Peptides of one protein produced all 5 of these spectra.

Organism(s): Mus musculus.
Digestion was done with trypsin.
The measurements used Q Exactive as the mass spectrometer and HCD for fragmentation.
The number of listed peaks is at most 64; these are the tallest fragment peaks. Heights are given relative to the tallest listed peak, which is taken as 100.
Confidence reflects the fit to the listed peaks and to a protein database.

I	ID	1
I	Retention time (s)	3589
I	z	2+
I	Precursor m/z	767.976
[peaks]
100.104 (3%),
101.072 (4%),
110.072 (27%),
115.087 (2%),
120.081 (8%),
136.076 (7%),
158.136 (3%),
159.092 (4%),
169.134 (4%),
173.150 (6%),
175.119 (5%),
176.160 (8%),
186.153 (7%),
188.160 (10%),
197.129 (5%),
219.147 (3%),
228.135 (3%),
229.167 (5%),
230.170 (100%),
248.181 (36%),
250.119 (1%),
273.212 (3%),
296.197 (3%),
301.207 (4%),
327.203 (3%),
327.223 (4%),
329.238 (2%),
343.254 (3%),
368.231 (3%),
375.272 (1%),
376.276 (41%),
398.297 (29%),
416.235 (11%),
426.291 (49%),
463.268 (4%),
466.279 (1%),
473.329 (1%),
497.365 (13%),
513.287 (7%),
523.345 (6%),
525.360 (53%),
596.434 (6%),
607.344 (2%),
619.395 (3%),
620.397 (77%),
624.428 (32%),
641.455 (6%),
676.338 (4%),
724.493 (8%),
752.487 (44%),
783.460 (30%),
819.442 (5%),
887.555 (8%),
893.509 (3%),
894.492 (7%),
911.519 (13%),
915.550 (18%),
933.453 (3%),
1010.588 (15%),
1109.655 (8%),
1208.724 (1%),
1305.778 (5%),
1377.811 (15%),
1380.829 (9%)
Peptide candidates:
1. [TMT6plex]-PVVVQYPFK[TMT6plex] (prob. 99%)
Matched peaks: 376.276 y1; 523.345 y2; 620.397 y3; 783.460 y4; 911.519 y5; 1010.588 y6; 1109.655 y7; 1208.724 y8; 327.223 b1; 426.291 b2; 525.360 b3; 624.428 b4; 752.487 b5; 915.550 b6; 894.492 y5-NH3; 398.297 a2; 497.365 a3; 596.434 a4; 724.493 a5; 887.555 a6; 228.135 internal VQ; 327.203 internal VVQ; 101.072 immonium Q; 120.081 immonium F; 136.076 immonium Y; 230.170 cleaved tag

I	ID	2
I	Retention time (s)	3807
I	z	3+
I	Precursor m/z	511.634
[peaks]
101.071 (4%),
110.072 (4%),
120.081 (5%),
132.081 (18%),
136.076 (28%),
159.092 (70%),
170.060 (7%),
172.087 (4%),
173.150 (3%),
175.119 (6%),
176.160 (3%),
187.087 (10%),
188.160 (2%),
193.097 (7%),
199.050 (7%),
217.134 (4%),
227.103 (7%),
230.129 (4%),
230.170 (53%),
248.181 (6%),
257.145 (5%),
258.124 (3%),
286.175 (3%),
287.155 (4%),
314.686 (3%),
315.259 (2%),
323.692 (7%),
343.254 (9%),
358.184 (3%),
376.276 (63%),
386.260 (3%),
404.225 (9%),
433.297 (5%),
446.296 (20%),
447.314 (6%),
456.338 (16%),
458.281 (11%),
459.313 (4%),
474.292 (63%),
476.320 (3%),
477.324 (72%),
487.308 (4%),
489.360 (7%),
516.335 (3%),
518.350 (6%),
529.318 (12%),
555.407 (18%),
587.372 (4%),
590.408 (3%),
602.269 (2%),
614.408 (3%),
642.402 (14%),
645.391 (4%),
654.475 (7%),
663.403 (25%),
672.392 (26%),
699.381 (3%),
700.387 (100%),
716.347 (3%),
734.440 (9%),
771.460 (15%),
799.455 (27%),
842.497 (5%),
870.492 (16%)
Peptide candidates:
1. [TMT6plex]-PFPEVAWTK[TMT6plex] (prob. 99%)
Matched peaks: 376.276 y1; 477.324 y2; 663.403 y3; 734.440 y4; 474.292 b2; 700.387 b4; 799.455 b5; 870.492 b6; 459.313 y2-H2O; 645.391 y3-H2O; 323.692 y3-NH3²⁺; 446.296 a2; 672.392 a4; 771.460 a5; 842.497 a6; 227.103 internal PE; 230.129 internal AW-CO; 258.124 internal AW; 120.081 immonium F; 159.092 immonium W; 230.170 cleaved tag

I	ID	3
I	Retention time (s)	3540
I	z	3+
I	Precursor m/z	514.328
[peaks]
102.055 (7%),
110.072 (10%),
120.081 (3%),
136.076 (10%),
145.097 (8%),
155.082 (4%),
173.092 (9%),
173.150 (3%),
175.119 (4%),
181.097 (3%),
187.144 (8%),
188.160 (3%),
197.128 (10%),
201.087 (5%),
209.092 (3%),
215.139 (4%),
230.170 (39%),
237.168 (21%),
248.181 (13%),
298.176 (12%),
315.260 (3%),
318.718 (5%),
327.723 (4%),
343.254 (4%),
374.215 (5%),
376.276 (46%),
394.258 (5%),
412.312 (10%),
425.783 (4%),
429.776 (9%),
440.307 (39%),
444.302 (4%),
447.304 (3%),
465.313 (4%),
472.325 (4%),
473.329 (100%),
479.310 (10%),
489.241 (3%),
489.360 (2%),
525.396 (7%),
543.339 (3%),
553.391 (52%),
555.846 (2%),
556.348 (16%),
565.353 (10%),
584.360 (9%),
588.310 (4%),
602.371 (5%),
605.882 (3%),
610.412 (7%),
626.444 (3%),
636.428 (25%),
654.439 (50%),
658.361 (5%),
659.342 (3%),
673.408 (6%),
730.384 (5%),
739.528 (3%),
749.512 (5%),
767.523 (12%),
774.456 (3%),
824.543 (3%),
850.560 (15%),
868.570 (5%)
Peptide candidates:
1. [TMT6plex]-PLITLTAEPK[TMT6plex] (prob. 99%)
Matched peaks: 376.276 y1; 473.329 y2; 237.168 y2²⁺; 602.371 y3; 673.408 y4; 774.456 y5; 440.307 b2; 553.391 b3; 654.439 b4; 767.523 b5; 868.570 b6; 584.360 y3-H2O; 636.428 b4-H2O; 749.512 b5-H2O; 850.560 b6-H2O; 412.312 a2; 525.396 a3; 626.444 a4; 739.528 a5; 145.097 internal TA-CO; 155.082 internal TA-H2O; 173.092 internal TA; 187.144 internal IT-CO; 197.128 internal IT-H2O; 201.087 internal AE; 215.139 internal IT; 102.055 immonium E; 230.170 cleaved tag

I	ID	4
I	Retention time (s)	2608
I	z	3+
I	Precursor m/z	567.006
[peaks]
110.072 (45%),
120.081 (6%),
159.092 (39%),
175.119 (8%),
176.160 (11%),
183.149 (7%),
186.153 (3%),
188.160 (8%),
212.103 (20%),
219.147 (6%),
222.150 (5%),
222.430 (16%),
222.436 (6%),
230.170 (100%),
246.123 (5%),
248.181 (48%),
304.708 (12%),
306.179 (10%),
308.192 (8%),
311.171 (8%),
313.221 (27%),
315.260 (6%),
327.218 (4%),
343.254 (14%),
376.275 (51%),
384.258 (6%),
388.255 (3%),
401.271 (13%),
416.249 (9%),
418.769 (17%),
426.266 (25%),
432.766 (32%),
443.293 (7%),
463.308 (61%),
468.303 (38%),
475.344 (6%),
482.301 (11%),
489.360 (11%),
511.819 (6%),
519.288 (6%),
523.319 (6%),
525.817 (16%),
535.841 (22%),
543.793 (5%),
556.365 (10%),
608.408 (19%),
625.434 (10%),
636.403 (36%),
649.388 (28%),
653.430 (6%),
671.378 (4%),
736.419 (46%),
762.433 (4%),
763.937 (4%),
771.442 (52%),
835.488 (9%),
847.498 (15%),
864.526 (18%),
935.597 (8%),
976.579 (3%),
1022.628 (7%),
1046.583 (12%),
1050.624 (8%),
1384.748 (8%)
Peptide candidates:
1. [TMT6plex]-GRPIPNVSWSK[TMT6plex] (prob. 99%)
Matched peaks: 376.275 y1; 463.308 y2; 649.388 y3; 736.419 y4; 835.488 y5; 1046.583 y7; 443.293 b2; 222.150 b2²⁺; 653.430 b4; 327.218 b4²⁺; 864.526 b6; 432.766 b6²⁺; 482.301 b7²⁺; 1050.624 b8; 525.817 b8²⁺; 426.266 b2-NH3; 523.319 b3-NH3; 636.403 b4-NH3; 847.498 b6-NH3; 625.434 a4; 1022.628 a8; 212.103 internal PN; 311.171 internal PNV; 159.092 immonium W; 230.170 cleaved tag

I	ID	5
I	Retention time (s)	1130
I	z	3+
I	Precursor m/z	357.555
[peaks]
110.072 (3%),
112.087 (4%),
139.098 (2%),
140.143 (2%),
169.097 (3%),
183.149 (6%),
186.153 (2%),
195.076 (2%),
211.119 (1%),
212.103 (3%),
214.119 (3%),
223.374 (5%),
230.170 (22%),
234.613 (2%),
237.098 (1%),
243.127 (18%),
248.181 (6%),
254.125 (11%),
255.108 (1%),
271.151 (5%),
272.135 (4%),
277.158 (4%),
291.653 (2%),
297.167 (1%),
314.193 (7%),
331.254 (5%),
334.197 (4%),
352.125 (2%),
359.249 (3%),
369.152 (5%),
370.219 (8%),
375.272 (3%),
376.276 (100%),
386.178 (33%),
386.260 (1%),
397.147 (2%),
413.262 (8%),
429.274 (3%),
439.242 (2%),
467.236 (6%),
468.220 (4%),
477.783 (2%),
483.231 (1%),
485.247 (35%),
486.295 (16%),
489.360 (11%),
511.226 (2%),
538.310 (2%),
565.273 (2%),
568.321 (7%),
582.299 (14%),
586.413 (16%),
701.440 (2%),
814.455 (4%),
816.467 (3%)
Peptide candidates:
1. VNRDPIK[TMT6plex] (prob. 99%)
Matched peaks: 376.276 y1; 489.360 y2; 586.413 y3; 701.440 y4; 429.274 y5²⁺; 486.295 y6²⁺; 214.119 b2; 370.219 b3; 485.247 b4; 243.127 b4²⁺; 582.299 b5; 291.653 b5²⁺; 359.249 y1-NH3; 477.783 y6-NH3²⁺; 467.236 b4-H2O; 468.220 b4-NH3; 234.613 b4-NH3²⁺; 565.273 b5-NH3; 271.151 internal NR; 272.135 internal RD; 386.178 internal NRD; 483.231 internal NRDP; 112.087 immonium R-NH3; 230.170 cleaved tag

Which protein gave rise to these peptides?
Titin (Ttn, A2ASS6).